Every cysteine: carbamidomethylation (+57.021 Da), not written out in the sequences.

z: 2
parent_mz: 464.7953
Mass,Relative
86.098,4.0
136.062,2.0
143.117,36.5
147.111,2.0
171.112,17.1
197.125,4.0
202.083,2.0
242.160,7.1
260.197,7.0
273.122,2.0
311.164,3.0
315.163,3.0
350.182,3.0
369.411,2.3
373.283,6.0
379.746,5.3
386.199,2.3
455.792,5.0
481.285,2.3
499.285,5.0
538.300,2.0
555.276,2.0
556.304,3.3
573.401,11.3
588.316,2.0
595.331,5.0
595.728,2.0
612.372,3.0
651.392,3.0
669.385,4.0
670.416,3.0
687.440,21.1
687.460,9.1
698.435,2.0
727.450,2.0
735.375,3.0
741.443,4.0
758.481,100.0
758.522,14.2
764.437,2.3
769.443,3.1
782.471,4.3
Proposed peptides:
1. GIANSILIK	99%
Modifications: none
Elemental formula: C42H77N11O12
Error: +0.8 ppm
Intensity explained: 75%
Cleavages seen: 6 of 8
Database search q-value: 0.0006
From protein: Enolase (eno, P0A6Q1)
Protein positions: 334-342
Protein's organism: Escherichia coli
Peak assignments: 758.481 y7, 143.117 a2, 687.440 y6, 171.112 b2, 573.401 y5, 260.197 y2, 373.283 y3, 379.746 y7++, 455.792 parent-H2O++, 782.471 b8, 669.385 b7, 86.098 Imm-L/I, 741.443 y7-NH3, 556.304 b6, 315.163 int. NSI, 651.392 b7-H2O, 670.416 y6-NH3, 147.111 y1, 202.083 int. NS, 273.122 int. ANS, 538.300 b6-H2O

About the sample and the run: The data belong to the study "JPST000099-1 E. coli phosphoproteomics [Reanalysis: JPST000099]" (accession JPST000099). The biological source of the sample is Escherichia coli. Enzyme: trypsin. The data come from TripleTOF 5600.